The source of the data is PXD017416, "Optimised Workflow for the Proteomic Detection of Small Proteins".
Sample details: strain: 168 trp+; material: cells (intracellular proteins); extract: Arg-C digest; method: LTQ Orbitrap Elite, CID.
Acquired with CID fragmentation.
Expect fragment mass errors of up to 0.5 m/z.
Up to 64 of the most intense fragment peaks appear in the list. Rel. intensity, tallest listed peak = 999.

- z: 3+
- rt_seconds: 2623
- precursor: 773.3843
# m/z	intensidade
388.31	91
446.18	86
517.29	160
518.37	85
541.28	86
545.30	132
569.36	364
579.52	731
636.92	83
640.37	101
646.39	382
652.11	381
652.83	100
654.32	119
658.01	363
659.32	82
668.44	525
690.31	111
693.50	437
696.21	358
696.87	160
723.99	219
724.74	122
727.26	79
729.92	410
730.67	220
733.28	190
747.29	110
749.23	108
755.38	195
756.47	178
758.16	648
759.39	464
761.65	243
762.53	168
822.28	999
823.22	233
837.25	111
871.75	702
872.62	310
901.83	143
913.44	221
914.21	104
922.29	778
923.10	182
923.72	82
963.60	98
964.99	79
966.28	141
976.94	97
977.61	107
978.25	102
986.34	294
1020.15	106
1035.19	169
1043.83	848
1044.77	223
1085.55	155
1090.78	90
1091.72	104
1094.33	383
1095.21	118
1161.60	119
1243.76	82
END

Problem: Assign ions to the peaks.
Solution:
388.31: y3
517.29: y4
579.52: y9 2+
636.92: y10 2+
646.39: y5
658.01: y16 3+
659.32: b11 2+ or b6-NH3
693.50: y11 2+
696.21: y17 3+
723.99: b12 2+
729.92: y18 3+
758.16: y12 2+
822.28: y13 2+
837.25: b14 2+
871.75: y14 2+
901.83: b15 2+
922.29: y15 2+
966.28: b16 2+
986.34: y16 2+
1043.83: y17 2+
1094.33: y18 2+
1161.60: b10

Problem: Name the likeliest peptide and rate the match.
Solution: MTDQTVKEIDRELLEEVNR (prob. 0.90)

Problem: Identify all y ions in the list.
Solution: y3, y4, y5, y9, y10, y11, y12, y13, y14, y15, y16, y17 and y18.

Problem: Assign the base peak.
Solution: The annotation at m/z 822.28 is y13 2+, which stands for the last 13 residues (KEIDRELLEEVNR), charge 2+.

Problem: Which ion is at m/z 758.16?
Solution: At m/z 758.16: y12 2+, corresponding to the last 12 residues (EIDRELLEEVNR), charge 2+.

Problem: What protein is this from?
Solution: General stress protein 16O (yocK, P80872), residues 58 to 76.